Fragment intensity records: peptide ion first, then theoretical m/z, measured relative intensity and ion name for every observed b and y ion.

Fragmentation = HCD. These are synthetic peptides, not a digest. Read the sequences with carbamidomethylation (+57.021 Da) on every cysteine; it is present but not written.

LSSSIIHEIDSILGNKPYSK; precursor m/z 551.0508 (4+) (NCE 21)
201.123   190 <b2>
534.282   17 <y14(3+)>
571.977   34 <y15(3+)>
609.672   34 <y16(3+)>
638.683   69 <y17(3+)>
667.693   999 <y18(3+)>
685.697   17 <b19(3+)>
696.704   844 <y19(3+)>
732.391   17 <y13(2+)>
793.420   17 <y7>
800.920   34 <y14(2+)>

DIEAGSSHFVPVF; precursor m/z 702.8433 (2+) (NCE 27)
166.086   230 <y1>
229.118   200 <b2>
265.155   70 <y2>
358.161   140 <b3>
362.207   969 <y3>
399.175   10 <b8(2+)>
429.198   40 <b4>
461.276   10 <y4>
472.709   30 <b9(2+)>
522.243   50 <b10(2+)>
570.770   170 <b11(2+)>
620.304   10 <b12(2+)>
797.342   90 <b8>
919.467   10 <y8>
944.411   300 <b9>
976.489   60 <y9>
1043.479   999 <b10>
1047.526   70 <y10>
1176.568   60 <y11>
1239.600   100 <b12>

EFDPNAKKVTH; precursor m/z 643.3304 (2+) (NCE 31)
156.077   929 <y1>
257.124   170 <y2>
277.118   30 <b2>
356.193   30 <y3>
392.145   40 <b3>
399.235   50 <y7(2+)>
447.761   999 <y8(2+)>
484.288   60 <y4>
505.275   190 <y9(2+)>
565.796   20 <b10(2+)>
578.809   60 <y10(2+)>
612.383   70 <y5>
674.278   20 <b6>
683.420   60 <y6>
797.463   60 <y7>
894.516   240 <y8>
930.468   20 <b8>
1009.543   60 <y9>
1029.536   40 <b9>
1130.584   70 <b10>

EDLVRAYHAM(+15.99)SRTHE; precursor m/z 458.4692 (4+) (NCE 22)
148.060   500 <y1>
424.190   250 <y7(2+)>
458.883   500 <y11(3+)>
491.905   500 <y12(3+)>
492.719   500 <y8(2+)>
529.600   999 <y13(3+)>
561.939   250 <b14(3+)>
567.942   749 <y14(3+)>

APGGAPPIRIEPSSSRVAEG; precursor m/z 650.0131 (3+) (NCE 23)
169.097   119 <b2>
226.119   36 <b3>
283.140   119 <b4>
354.177   309 <b5>
445.222   48 <y9(2+)>
451.230   12 <b6>
530.301   107 <b11(2+)>
644.336   119 <y12(2+)>
749.405   48 <y14(2+)>
797.931   999 <y15(2+)>
833.450   83 <y16(2+)>
861.960   95 <y17(2+)>
889.437   83 <y9>
890.471   630 <y18(2+)>
938.997   48 <y19(2+)>

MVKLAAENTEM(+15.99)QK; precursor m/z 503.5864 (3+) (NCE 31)
147.113   472 <y1>
231.116   486 <b2>
275.171   305 <y2>
326.652   194 <y5(2+)>
359.211   111 <b3>
422.207   749 <y3>
472.295   250 <b4>
543.332   361 <b5>
551.249   805 <y4>
614.369   541 <b6>
639.822   361 <y11(2+)>
652.297   999 <y5>
689.356   194 <y12(2+)>
743.412   375 <b7>
766.340   736 <y6>
857.455   166 <b8>
895.383   139 <y7>
966.420   194 <y8>
1037.457   180 <y9>
1150.541   125 <y10>

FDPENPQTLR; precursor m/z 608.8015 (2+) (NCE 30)
175.119   40 <y1>
263.103   100 <b2>
288.203   20 <y2>
307.685   20 <y5(2+)>
364.706   30 <y6(2+)>
389.251   40 <y3>
477.754   999 <y8(2+)>
489.198   20 <b4>
517.309   20 <y4>
535.267   30 <y9(2+)>
603.241   20 <b5>
614.362   579 <y5>
728.405   490 <y6>
857.448   200 <y7>
954.500   450 <y8>
1069.527   30 <y9>

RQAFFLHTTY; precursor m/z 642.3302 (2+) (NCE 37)
182.081   50 <y1>
283.129   50 <y2>
285.167   10 <b2>
325.674   10 <b5(2+)>
356.204   30 <b3>
450.746   130 <b7(2+)>
501.269   90 <b8(2+)>
503.272   90 <b4>
521.235   20 <y4>
551.793   30 <b9(2+)>
650.341   420 <b5>
763.425   999 <b6>
900.484   90 <b7>

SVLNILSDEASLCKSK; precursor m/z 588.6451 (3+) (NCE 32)
147.113   112 <y1>
187.108   853 <b2>
234.145   123 <y2>
300.192   112 <b3>
361.697   56 <y6(2+)>
362.240   101 <y3>
397.215   56 <y7(2+)>
414.235   79 <b4>
461.737   79 <y8(2+)>
519.250   135 <y9(2+)>
522.270   225 <y4>
527.319   56 <b5>
562.766   573 <y10(2+)>
619.308   853 <y11(2+)>
635.354   123 <y5>
675.850   550 <y12(2+)>
722.387   337 <y6>
732.872   606 <y13(2+)>
789.414   999 <y14(2+)>
793.424   303 <y7>
922.466   236 <y8>
1037.493   314 <y9>
1124.525   943 <y10>
1237.609   550 <y11>
1350.693   67 <y12>

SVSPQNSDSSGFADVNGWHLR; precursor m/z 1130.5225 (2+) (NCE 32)
175.119   410 <y1>
187.108   120 <b2>
288.203   200 <y2>
425.262   380 <y3>
668.363   310 <y5>
782.406   400 <y6>
881.474   490 <y7>
993.956   999 <y18(2+)>
996.501   280 <y8>
1037.472   390 <y19(2+)>
1067.538   440 <y9>
1214.607   140 <y10>
1271.628   420 <y11>
1358.660   300 <y12>
1445.692   490 <y13>
1560.719   250 <y14>
1647.751   350 <y15>
1761.794   230 <y16>